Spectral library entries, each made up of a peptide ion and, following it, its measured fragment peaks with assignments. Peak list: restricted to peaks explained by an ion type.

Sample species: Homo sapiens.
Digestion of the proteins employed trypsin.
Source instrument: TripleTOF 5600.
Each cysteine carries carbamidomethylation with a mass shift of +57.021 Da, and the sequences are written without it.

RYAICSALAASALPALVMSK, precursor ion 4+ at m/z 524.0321
363.211 11 a3
365.188 18 y3
373.205 20 b3-H2O
373.221 19 y7 2+
391.203 26 b3
402.691 14 b7-H2O 2+
464.256 20 y4
503.758 13 b9 2+
573.783 13 b11-H2O 2+
577.334 12 y5
648.376 16 y6
664.335 9 b5
723.364 11 a6
745.425 100 y7
751.370 13 b6
794.394 36 a7
822.395 76 b7
858.509 15 y8
907.484 11 a8
935.474 16 b8
1016.573 9 y10
1087.624 15 y11
1146.570 7 b11-H2O
Estimated probability: 99%

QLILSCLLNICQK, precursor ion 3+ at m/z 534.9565
224.136 9 b2-H2O
242.146 12 b2
341.219 13 int LLN
355.237 19 b3
361.151 10 int LSC
418.179 10 y3-NH3
435.195 41 y3
450.307 12 b4-H2O
474.242 10 int ILSC
548.290 19 y4
645.298 30 y5-NH3
662.336 100 y5
698.362 22 b6-NH3
715.377 33 b6
775.414 42 y6
810.452 12 b7-H2O
811.453 23 b7-NH3
828.465 9 b7
888.509 9 y7
Estimated probability: 99%